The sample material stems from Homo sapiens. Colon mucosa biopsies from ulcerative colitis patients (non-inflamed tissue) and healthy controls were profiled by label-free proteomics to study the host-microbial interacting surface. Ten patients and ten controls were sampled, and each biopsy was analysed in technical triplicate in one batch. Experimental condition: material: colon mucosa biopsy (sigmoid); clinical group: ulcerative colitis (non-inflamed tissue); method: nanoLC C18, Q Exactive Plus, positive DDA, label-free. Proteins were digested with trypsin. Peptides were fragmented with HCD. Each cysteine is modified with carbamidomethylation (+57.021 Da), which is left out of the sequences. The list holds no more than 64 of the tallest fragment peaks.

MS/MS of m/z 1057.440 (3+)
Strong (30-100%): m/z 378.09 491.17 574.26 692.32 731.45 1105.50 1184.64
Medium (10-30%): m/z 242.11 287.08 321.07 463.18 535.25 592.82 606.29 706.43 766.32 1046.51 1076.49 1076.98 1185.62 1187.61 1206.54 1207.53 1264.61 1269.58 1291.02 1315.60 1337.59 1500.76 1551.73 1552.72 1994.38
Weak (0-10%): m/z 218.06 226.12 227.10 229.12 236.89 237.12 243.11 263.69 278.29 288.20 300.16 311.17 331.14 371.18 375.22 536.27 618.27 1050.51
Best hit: CCGLVNGAADWGN[Deamidated]NFQHYPELCACLDK, 25%; CCGLVN[Deamidated]GAADWGNNFQHYPELCACLDK, 25%; CCGLVNGAADWGNN[Deamidated]FQHYPELCACLDK, 25%; CCGLVNGAADWGNNFQ[Deamidated]HYPELCACLDK, 20%
From protein: Tetraspanin-8 (TSPAN8, P19075)
Species: Homo sapiens
Measured neutral mass: 3169.298 Da
Fragment ions, assuming the first: b3+ at 378.09 | y9+ at 1105.50 | b4+ at 491.17 | b2+ at 321.07 | a4+ at 463.18 | y4+ at 535.25 | y5+ at 606.29 | y6+ at 766.32 | y3+ at 375.22 | int. CGL at 331.14 | int. NGA at 243.11